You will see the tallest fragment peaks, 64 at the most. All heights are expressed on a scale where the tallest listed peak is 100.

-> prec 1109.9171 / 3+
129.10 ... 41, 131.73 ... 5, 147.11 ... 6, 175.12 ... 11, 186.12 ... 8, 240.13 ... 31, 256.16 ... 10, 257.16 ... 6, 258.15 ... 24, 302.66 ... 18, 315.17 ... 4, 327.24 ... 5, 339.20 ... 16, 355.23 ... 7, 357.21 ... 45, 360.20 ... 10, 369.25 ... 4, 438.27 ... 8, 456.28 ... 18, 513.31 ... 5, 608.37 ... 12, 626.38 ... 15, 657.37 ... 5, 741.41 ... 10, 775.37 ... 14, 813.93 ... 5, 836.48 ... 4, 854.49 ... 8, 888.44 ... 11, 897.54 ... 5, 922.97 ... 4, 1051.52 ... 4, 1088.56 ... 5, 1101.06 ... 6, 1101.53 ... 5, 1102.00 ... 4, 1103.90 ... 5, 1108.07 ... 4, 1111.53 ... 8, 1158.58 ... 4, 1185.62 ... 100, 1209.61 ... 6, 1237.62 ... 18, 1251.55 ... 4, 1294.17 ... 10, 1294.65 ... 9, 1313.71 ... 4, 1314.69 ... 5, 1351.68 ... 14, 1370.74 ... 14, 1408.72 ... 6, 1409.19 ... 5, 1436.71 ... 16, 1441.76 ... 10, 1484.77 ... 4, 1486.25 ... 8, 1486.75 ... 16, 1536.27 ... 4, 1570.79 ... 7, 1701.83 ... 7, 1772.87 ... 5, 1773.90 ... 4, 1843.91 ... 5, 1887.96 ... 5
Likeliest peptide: EKVVGIDLGTTNSAVAAMEAGKPTVITNAEGQR - confident
Formula: C140H239N41O50S
Precursor error: +4.6 ppm
Cleavages seen: 22 of 32
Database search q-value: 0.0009
Source protein: Uncharacterized protein (LOC100842588, I1ITD0)
Location: 50-82
Neutral mass: 3326.729 Da
Cleavage: one end was not made by the enzyme
Residues the ladder does not order: E1-K2, G9-T10, N12-S13, A14-V15, M18-E19, T24-V25, T27-E30, G31-Q32
Fragment assignments:
175.12	y1
186.12	internal-GK
240.13	b2-H2O
256.16	internal-VVG
257.16	internal-AGK
258.15	b2
327.24	internal-KVV
339.20	b3-H2O
357.21	b3
360.20	y3
369.25	internal-VVGI
438.27	b4-H2O
456.28	b4
513.31	b5
608.37	b6-H2O
626.38	b6
657.37	y12²⁺
741.41	b7
775.37	y7
813.93	b17²⁺
836.48	b8-H2O
854.49	b8
888.44	y8
1088.56	y10
1103.90	prec-H2O³⁺
1108.07	y22²⁺
1158.58	y23²⁺
1185.62	y11
1237.62	y25²⁺
1294.17	y26²⁺
1313.71	y12
1314.69	b13
1351.68	y27²⁺
1370.74	y13
1436.71	y29²⁺
1441.76	y14
1484.77	b15
1486.25	y30²⁺
1486.75	y30²⁺ 13C
1701.83	y16
1772.87	y17
1843.91	y18

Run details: Sample from Brachypodium distachyon. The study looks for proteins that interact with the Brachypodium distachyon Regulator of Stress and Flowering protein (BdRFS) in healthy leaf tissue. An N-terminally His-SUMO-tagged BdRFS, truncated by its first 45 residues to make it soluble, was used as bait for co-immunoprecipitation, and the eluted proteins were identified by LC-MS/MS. Recorded for this sample: material: leaf; health: healthy; extract: co-immunoprecipitation eluate, in-gel trypsin digest. Digested with trypsin. MS2 spectra: HCD, acquired on Q Exactive HF.